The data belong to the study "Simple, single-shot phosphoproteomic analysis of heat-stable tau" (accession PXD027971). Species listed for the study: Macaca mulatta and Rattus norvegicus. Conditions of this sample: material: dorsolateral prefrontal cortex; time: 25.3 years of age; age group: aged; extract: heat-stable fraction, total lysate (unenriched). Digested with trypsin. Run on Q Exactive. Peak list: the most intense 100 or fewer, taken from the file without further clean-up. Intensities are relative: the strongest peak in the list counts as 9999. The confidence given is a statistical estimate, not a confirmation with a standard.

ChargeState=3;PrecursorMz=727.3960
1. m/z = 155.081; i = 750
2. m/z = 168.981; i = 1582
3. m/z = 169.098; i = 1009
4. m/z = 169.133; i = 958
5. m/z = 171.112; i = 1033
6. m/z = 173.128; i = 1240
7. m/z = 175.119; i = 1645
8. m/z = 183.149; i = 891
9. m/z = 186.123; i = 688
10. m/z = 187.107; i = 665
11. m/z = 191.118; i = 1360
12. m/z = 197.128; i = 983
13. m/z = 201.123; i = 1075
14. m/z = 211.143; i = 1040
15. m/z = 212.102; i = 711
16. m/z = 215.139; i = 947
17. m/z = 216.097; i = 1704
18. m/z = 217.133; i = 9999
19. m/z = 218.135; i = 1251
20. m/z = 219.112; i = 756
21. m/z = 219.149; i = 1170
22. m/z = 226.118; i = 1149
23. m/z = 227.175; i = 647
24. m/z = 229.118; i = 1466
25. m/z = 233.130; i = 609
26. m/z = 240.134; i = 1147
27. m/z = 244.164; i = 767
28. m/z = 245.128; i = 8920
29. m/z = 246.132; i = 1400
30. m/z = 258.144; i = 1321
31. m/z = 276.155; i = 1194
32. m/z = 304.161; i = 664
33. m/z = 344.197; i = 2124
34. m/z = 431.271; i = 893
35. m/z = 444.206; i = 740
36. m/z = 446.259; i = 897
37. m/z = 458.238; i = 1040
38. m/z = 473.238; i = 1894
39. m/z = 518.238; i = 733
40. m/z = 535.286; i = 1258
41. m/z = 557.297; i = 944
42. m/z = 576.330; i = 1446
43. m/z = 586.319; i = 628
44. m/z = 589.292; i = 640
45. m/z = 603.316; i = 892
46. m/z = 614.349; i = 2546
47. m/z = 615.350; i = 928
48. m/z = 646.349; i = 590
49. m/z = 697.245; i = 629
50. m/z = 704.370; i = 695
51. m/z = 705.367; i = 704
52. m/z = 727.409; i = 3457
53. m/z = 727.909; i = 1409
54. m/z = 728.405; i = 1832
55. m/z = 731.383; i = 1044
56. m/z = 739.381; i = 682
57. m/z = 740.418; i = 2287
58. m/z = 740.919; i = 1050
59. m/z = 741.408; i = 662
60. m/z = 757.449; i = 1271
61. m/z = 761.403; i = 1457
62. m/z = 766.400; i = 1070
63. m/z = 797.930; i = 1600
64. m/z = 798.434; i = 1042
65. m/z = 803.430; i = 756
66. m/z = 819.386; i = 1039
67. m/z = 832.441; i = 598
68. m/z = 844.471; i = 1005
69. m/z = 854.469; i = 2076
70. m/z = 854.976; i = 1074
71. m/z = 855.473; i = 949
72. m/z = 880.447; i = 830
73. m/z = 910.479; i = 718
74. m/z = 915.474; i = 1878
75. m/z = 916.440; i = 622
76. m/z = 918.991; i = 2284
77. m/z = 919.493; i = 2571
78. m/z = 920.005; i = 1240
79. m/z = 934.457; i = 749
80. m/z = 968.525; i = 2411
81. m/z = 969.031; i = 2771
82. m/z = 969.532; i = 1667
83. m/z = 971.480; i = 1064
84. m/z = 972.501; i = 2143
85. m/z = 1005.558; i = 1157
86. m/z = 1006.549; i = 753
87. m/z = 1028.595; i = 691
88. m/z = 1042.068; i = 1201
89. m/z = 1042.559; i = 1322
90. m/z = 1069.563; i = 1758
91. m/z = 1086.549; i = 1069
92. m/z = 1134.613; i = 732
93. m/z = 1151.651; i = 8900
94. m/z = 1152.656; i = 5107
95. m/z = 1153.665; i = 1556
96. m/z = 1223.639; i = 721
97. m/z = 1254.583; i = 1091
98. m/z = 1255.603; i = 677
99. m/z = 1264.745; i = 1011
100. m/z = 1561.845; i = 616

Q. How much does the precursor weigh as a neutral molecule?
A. Taking the proton mass 1.00728 off the m/z and then multiplying by 3 gives 2179.166 Da.

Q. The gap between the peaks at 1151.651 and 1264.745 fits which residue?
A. gap=113.094; residue=leucine or isoleucine (L/I); residue mass=113.084

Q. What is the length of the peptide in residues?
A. 20 residues in total.

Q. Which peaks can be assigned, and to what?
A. 276.155 y2 +EK | 446.259 y4 +GL | 614.349 y6 +PA | 1151.651 y11 | 576.330 y11²⁺ | 1264.745 y12 +L | 740.418 y14²⁺ +TN | 797.930 y15²⁺ +D | 854.469 y16²⁺ +L | 918.991 y17²⁺ +E | 968.525 y18²⁺ +V | 1042.068 y19²⁺ +F | 245.128 b2 +PF | 344.197 b3 +V | 473.238 b4 +E | 586.319 b5 +L | 916.440 b8 +DTN | 832.441 b15²⁺ | 258.144 y2-H2O | 1134.613 y11-NH3 | 910.479 y17-NH3²⁺ | 217.133 a2 | 169.098 PA internal | 169.133 VP-CO internal | 171.112 GL internal | 183.149 LP-CO internal | 197.128 VP internal | 201.123 VE-CO internal | 211.143 LP internal | 216.097 TN internal | 226.118 PAG internal | 229.118 VE internal | 444.206 LDTN internal | 218.135 a2 13C | 246.132 b2 13C | 615.350 y6 13C | 740.919 y14²⁺ 13C | 798.434 y15²⁺ 13C | 854.976 y16²⁺ 13C | 855.473 y16²⁺ 13C2 | 919.493 y17²⁺ 13C | 969.031 y18²⁺ 13C | 969.532 y18²⁺ 13C2 | 1152.656 y11 13C | 1153.665 y11 13C2

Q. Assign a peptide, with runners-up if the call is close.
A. PFVELDTNLPANRVPAGLEK
Match probability: 0.99

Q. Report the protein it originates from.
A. D-dopachrome decarboxylase (DDT, A0A5F8ALG2, Macaca mulatta), residues 53 to 72 (not unique: other genes encoding it, 2).

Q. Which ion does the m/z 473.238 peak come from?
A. The signal at m/z 473.238 is annotated b4: the first 4 residues (PFVE), charge 1+.